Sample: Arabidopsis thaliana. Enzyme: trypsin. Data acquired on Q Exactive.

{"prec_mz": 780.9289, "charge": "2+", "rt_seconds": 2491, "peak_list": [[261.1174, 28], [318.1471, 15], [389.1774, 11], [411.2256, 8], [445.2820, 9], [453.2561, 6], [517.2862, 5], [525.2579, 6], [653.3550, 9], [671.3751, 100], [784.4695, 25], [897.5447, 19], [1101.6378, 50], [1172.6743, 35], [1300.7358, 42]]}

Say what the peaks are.
445.28 y4 | 671.38 y6 +PE | 784.47 y7 +I | 897.54 y8 +I | 1101.64 y10 +GF | 1172.67 y11 +A | 1300.74 y13 +GA | 318.15 b3 +M[Oxidation]LG | 411.23 int(IPEA)

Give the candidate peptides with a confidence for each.
M[Oxidation]LGAAGFIIPEALNK
Estimated confidence: 99%

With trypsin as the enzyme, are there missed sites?
It has none.